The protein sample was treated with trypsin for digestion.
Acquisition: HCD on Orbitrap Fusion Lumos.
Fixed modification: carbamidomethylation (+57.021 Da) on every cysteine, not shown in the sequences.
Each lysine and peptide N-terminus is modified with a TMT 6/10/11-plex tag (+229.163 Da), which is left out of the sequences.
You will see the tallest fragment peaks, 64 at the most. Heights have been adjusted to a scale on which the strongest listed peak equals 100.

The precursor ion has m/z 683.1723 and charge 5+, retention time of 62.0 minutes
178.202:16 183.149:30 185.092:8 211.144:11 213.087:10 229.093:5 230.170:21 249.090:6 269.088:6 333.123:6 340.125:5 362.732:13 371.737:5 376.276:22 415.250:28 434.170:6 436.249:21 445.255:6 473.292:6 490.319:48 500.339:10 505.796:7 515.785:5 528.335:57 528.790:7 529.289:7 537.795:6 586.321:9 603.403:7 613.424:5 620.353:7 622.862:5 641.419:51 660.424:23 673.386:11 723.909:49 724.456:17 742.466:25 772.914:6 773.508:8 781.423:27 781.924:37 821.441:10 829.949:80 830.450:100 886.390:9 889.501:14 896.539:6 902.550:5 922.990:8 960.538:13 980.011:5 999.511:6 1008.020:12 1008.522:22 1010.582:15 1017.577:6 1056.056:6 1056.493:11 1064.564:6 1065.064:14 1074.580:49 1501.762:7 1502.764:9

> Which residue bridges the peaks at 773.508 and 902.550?
Difference 129.042, in line with glutamate (E) (residue mass 129.043).

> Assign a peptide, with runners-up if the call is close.
GQILTM[Oxidation]ANPIIGNGGAPDTTARDELGLNK
Confidence in the match: 0.99

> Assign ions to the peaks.
376.276	y1
490.319	y2
603.403	y3
660.424	y4
773.508	y5
902.550	y6
1017.577	y7
622.862	y9^2+
673.386	y10^2+
723.909	y11^2+
781.423	y12^2+
829.949	y13^2+
1008.020	y18^2+
1064.564	y19^2+
415.250	b2
528.335	b3
641.419	b4
742.466	b5
889.501	b6
960.538	b7
1074.580	b8
473.292	y2-NH3
772.914	y12-NH3^2+
821.441	y13-NH3^2+
999.511	y18-NH3^2+
1056.056	y19-NH3^2+
724.456	b5-H2O
896.539	b7-CH4SO
1010.582	b8-CH4SO
500.339	a3
613.424	a4
183.149	int. PI-CO
185.092	int. PD-CO
211.144	int. PI
213.087	int. PD
229.093	int. GNG
249.090	int. TM[Oxidation]
333.123	int. M[Oxidation]AN
434.170	int. TM[Oxidation]AN
230.170	cleaved tag
781.924	y12^2+ iso1
830.450	y13^2+ iso1
1008.522	y18^2+ iso1
1065.064	y19^2+ iso1

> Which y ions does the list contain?
y1, y2, y3, y4, y5, y6, y7, y9, y10, y11, y12, y13, y18 and y19.